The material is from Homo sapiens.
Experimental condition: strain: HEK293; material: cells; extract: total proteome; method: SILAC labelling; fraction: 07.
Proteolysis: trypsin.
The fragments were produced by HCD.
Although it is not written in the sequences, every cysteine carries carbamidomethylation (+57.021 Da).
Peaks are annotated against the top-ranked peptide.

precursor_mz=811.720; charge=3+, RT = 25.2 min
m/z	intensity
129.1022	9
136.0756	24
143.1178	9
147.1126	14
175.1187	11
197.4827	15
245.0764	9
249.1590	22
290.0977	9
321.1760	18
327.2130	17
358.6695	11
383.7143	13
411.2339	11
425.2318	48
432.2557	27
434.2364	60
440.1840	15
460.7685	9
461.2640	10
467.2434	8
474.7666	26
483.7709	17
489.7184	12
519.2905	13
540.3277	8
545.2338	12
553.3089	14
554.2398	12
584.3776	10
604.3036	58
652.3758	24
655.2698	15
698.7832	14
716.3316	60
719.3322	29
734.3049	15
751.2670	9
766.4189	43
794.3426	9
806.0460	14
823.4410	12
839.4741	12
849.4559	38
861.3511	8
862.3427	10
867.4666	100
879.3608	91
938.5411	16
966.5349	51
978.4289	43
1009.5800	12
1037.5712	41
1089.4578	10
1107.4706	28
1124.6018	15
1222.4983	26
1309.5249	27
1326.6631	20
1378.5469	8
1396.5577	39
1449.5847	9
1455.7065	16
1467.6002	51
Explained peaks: 129.1022 is y1-H2O, 143.1178 is a2, 147.1126 is y1, 245.0764 is internal DE, 290.0977 is internal SSD, 327.2130 is b3, 383.7143 is b7++, 425.2318 is b8-H2O++, 432.2557 is y3, 434.2364 is b8++, 440.1840 is y7++, 474.7666 is b9-H2O++, 483.7709 is b9++, 489.7184 is y8++, 519.2905 is b10++, 545.2338 is y9-H2O++, 553.3089 is b5, 554.2398 is y9++, 604.3036 is y5, 652.3758 is b6, 655.2698 is y11++, 698.7832 is y12++, 719.3322 is y6, 734.3049 is y13++, 766.4189 is b7, 806.0460 is prec-NH3+++, 839.4741 is a8, 849.4559 is b8-H2O, 861.3511 is y7-H2O, 867.4666 is b8, 879.3608 is y7, 938.5411 is a9, 966.5349 is b9, 978.4289 is y8, 1009.5800 is a10, 1037.5712 is b10, 1089.4578 is y9-H2O, 1107.4706 is y9, 1124.6018 is b11, 1222.4983 is y10, 1309.5249 is y11, 1326.6631 is b13, 1378.5469 is y12-H2O, 1396.5577 is y12, 1449.5847 is y13-H2O, 1455.7065 is b14, 1467.6002 is y13
Interpretation: AVRPEVNTVASSDEVCDGDREK (90%)
Chemical formula: C97H161N31O40S; Matched intensity: 82%; Precursor neutral mass: 2432.138 Da; Order taken from the database: A1-R3, P4-E5, G18-D19, R20-E21